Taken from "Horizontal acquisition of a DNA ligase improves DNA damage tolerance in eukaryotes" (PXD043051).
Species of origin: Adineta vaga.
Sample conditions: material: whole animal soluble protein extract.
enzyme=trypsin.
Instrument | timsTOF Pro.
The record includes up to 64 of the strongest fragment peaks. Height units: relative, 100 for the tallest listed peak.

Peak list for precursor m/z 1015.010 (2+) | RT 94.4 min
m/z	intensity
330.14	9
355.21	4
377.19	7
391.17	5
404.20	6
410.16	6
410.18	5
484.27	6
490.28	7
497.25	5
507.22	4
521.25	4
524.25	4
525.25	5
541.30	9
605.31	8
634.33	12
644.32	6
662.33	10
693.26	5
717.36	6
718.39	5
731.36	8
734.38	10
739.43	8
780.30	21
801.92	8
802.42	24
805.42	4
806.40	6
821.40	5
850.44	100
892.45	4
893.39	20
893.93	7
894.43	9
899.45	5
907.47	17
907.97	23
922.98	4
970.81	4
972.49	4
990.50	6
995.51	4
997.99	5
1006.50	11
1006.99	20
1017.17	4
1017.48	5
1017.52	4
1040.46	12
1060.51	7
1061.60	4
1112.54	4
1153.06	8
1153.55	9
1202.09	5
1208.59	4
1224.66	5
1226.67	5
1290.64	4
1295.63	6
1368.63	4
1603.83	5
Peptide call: TNNPPPISVDEFLDIMAR - 99%
Mods: none
Monoisotopic mass: 2027.9986 Da
Intensity explained: 46%
Residues whose order the peaks leave open: T1-N2, P6-I7, V9-F12, M16-R18
Peaks accounted for:
y3+: 377.19
y4+: 490.28
y5+: 605.31
y6+: 718.39
y10+: 1208.59
y11+: 1295.63
y14++: 801.92
y15++: 850.44
y16++: 907.47
b3+: 330.14
b5+: 524.25
b7+: 734.38
b4-NH3+: 410.16
b5-NH3+: 507.22
b7-NH3+: 717.36
b10-H2O+: 1017.48
precursor-NH3++: 1006.50
y16++ 13C: 907.97
precursor-NH3++ 13C: 1006.99